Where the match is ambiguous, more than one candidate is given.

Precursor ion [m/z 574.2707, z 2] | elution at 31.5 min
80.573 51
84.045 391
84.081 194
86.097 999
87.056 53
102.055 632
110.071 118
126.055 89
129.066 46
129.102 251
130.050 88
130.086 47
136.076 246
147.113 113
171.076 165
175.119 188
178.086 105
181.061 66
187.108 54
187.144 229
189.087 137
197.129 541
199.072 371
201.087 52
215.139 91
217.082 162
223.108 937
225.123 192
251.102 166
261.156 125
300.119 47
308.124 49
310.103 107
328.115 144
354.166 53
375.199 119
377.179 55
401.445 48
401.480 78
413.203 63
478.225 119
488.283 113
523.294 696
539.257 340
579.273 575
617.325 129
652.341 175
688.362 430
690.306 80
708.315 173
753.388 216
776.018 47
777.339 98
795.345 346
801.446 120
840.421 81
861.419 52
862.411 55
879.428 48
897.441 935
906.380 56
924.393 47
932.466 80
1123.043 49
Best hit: SYGSTLYSNR (prob. 99%)
Modified residues: none
Calculated monoisotopic mass: 1146.5306 Da
Mass error: -3.2 ppm
Explained intensity: 35%
Measured neutral mass: 1146.527 Da
Residues the ladder does not order: S1-Y2, Y7-N9
Explained peaks: imm L/I (86.097), imm N (87.056), imm Y (136.076), y1 (175.119), a2 (223.108), b2 (251.102), b3 (308.124), y4 (539.257), y5 (652.341), y6 (753.388), y7 (840.421), y8-H2O (879.428), y8 (897.441)
Further peaks fit a co-eluting peptide: ESEIAELNNK/2 at m/z 573.79, with y1 (147.113), b2 (217.082), y2 (261.156), y3 (375.199), y4 (488.283), y5 (617.325), y6 (688.362), y7 (801.446)

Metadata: The sample under study is from Schistosoma mansoni. Experimental condition: material: esophageal fragment; time: adult, 45 days after mouse infection. The proteins underwent trypsin digestion.